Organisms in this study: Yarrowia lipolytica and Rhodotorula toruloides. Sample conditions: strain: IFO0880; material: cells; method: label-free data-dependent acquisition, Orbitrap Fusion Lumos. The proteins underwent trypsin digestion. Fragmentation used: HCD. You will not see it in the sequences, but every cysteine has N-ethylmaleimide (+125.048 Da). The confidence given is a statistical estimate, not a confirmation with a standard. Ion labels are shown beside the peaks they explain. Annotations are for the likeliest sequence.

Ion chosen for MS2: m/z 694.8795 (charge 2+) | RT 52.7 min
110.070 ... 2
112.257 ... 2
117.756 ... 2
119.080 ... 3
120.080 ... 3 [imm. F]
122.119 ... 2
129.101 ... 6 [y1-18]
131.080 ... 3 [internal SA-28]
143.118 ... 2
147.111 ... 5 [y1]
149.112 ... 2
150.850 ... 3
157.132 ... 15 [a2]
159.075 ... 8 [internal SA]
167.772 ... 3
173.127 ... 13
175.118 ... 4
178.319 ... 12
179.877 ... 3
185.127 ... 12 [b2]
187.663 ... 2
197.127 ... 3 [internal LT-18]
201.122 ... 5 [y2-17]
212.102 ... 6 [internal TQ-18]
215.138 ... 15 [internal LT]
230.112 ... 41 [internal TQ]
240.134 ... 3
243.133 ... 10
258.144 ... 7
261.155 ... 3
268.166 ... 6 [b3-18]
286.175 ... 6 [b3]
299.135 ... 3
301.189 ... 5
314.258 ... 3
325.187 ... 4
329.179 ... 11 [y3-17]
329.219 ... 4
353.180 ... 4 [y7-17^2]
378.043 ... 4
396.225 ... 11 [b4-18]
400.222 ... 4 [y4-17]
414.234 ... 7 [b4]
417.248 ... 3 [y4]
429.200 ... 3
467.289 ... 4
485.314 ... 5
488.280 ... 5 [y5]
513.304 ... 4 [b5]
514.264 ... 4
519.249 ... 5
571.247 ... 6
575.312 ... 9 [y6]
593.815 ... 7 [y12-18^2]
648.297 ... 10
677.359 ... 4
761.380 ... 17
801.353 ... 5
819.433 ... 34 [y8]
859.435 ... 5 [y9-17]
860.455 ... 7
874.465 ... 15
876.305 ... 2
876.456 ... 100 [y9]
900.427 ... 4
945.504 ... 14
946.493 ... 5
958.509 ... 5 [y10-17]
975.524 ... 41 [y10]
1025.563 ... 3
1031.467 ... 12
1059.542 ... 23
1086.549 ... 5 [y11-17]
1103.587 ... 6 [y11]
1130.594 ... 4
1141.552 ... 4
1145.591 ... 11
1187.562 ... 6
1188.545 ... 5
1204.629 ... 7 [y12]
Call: ALTQVGPFSAAQAK
Match probability: 0.99
Theoretical neutral mass: 1387.7460 Da
Mass error: -1.1 ppm
Explained intensity: 59%
Bonds covered: 9 of 13
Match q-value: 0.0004
Observed mass: 1387.744 Da